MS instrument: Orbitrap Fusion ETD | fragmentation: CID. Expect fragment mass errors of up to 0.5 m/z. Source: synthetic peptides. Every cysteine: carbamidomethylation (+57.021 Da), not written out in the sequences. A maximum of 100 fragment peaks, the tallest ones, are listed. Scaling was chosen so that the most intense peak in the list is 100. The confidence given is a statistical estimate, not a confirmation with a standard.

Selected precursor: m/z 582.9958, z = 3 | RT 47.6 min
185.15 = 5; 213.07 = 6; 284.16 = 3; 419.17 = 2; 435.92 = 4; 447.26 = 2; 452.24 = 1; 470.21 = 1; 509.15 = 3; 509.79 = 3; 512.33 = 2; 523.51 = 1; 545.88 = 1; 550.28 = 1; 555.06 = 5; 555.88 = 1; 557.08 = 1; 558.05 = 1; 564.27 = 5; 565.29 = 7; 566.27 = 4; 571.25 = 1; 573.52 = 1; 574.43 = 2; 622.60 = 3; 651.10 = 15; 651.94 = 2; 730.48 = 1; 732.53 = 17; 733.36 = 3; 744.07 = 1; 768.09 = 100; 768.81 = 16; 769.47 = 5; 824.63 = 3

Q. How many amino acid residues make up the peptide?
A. A total of 15 residues.

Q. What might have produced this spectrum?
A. VIAYGLLFHPNAYLR 0.99

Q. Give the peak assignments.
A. 185.15 is a2 | 213.07 is b2 | 284.16 is b3 | 435.92 is y7 2+ | 447.26 is b4 | 509.15 is y8 2+ | 622.60 is y10 2+ | 651.10 is y11 2+ | 732.53 is y12 2+ | 768.09 is y13 2+ | 824.63 is y14 2+

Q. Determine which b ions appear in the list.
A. b2, b3 and b4.

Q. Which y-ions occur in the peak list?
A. y7, y8, y10, y11, y12, y13 and y14.

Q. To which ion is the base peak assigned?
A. m/z 768.09 is y13 2+: the last 13 residues (AYGLLFHPNAYLR), charge 2+.